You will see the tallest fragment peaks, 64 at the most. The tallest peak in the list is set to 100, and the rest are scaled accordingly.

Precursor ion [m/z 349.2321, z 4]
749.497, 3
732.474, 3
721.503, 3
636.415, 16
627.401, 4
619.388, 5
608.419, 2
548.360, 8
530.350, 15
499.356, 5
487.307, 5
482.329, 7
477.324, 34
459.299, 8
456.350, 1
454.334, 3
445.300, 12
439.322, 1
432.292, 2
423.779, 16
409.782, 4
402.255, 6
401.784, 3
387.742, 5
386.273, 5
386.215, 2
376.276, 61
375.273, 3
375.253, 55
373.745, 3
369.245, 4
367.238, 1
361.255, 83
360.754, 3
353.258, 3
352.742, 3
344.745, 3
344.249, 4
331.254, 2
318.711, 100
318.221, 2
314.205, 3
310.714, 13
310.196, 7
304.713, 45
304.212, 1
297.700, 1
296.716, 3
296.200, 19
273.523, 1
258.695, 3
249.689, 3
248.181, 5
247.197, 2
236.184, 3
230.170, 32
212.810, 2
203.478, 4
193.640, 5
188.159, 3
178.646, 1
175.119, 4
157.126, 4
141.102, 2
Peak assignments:
* 318.711 = b3^2
* 376.276 = y1
* 375.253 = b4^2
* 477.324 = y2
* 230.170 = whole tag
* 423.779 = b5^2
* 636.415 = b3
* 530.350 = y3-18
* 548.360 = y3
* 459.299 = b6^2
* 482.329 = b2-17
* 310.196 = b3-17^2
* 619.388 = b3-17
* 499.356 = b2
* 386.273 = b1
* 193.640 = b1^2
* 627.401 = y4-18
* 314.205 = y4-18^2
* 721.503 = a4
* 732.474 = b4-17
* 749.497 = b4
* 212.810 = b3^3
* 608.419 = a3
Suggested sequence: [+229.1629]-RIHLPATK[+229.1629]
P(correct): 0.99
Other contenders: none found
Formula: C58[13C]8H114N16[15N]2O14; Mass error: +1.6 ppm; Bonds covered: 7 of 7; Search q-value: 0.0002; Observed mass: 1392.899 Da; Residues the ladder does not order: none

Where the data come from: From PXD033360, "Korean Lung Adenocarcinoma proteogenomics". This one is from Homo sapiens. Proteogenomic study of lung adenocarcinoma in never-smokers lacking EGFR and ALK alterations, integrating genome, transcriptome and TMT-based proteome and phosphoproteome of tumors and adjacent normal tissue. Tumors were classified into proliferation, immune, angiogenesis and metabolism subgroups with distinct outcomes. Each run is one high-pH fraction of a TMT 10-plex set mixing several patients' samples. Sample conditions: material: lung tissue; clinical group: never-smoker lung adenocarcinoma without EGFR or ALK alteration; extract: tryptic peptides, high-pH reversed-phase fraction, global proteome; fraction: 21. enzyme=trypsin. Mass spectrometer Q Exactive, fragmentation HCD.